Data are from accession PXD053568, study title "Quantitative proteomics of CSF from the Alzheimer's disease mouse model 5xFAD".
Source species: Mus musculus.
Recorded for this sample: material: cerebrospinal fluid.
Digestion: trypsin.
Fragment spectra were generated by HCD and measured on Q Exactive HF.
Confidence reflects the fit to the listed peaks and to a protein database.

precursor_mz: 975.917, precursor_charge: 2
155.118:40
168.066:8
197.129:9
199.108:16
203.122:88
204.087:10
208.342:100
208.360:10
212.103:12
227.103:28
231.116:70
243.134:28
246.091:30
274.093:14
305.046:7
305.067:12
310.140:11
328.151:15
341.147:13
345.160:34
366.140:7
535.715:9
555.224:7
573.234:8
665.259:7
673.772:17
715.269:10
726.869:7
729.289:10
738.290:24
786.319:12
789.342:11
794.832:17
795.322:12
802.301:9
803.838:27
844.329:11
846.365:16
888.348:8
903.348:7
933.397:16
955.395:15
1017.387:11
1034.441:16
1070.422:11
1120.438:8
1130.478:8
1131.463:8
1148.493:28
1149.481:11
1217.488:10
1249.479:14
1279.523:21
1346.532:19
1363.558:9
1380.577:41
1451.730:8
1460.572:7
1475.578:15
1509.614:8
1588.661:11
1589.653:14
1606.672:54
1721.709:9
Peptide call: VMNPETMNTSGHDFEEL
Conf.: firm, 99%
Mods: none; Formula: C81H123N21O31S2; Bonds covered: 10 of 16; Species: Mus musculus
Fragment ions: 199.108 (int PE-CO), 203.122 (a2), 212.103 (int NP), 227.103 (int PE), 231.116 (b2), 243.134 (y2-H2O), 246.091 (int MN), 310.140 (int PET-H2O), 328.151 (int PET), 341.147 (int NPE), 345.160 (b3), 573.234 (int PETMN), 786.319 (b7-NH3), 789.342 (y6), 794.832 (y14-H2O(2+)), 795.322 (y14-NH3(2+)), 803.838 (y14(2+)), 846.365 (y7), 933.397 (y8), 1034.441 (y9), 1130.478 (y10-H2O), 1131.463 (y10-NH3), 1148.493 (y10), 1279.523 (y11), 1363.558 (y12-NH3), 1380.577 (y12), 1509.614 (y13), 1588.661 (y14-H2O), 1589.653 (y14-NH3), 1606.672 (y14)